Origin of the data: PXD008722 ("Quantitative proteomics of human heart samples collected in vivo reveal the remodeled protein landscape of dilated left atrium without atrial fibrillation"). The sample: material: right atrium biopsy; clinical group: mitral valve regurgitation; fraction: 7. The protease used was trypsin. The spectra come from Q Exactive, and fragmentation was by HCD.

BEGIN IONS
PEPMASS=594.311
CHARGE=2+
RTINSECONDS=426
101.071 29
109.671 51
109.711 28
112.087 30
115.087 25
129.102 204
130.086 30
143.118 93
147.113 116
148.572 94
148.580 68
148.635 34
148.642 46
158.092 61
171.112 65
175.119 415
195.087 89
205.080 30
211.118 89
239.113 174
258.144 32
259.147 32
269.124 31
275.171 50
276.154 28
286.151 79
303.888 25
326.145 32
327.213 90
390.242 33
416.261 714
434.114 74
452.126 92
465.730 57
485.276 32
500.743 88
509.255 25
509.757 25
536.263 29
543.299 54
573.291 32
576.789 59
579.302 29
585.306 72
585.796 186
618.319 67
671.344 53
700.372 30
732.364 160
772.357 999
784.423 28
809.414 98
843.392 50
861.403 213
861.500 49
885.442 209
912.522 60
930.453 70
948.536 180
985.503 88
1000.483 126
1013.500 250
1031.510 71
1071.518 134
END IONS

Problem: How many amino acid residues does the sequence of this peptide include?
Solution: Length: 10 residues.

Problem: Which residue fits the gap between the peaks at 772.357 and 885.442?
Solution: Difference 113.085, in line with leucine or isoleucine (L/I) (residue mass 113.084).

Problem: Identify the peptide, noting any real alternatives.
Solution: VARENSDLQR
Probability correct: 0.99

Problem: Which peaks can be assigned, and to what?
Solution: 772.357 [b7]; 416.261 [y3]; 175.119 [y1]; 1013.500 [b9]; 861.403 [y7]; 885.442 [b8]; 585.796 [precursor-NH3^2]; 732.364 [y6]; 1071.518 [y9-NH3]; 1000.483 [y8-NH3]; 143.118 [a2]; 327.213 [b3]; 500.743 [y8-NH3^2]; 985.503 [a9]; 286.151 [y2-NH3]; 585.306 [precursor-H2O^2]; 618.319 [y5]; 171.112 [b2]; 158.092 [y1-NH3]; 843.392 [y7-H2O]; 112.087 [imm(R-NH3)]; 101.071 [imm(Q)]; 536.263 [y9-NH3^2]; 509.757 [y8^2 M+1]; 509.255 [y8^2]

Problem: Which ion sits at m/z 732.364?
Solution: The signal at m/z 732.364 is annotated y6: the last 6 residues (NSDLQR), charge 1+.

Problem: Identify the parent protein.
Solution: Plasmalemma vesicle-associated protein (PLVAP, Q9BX97), residues 297 to 306.

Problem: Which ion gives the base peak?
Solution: m/z 772.357 corresponds to b7, i.e. the first 7 residues (VARENSD), charge 1+.

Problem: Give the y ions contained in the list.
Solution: y1, y3, y5, y6, y7 and y8.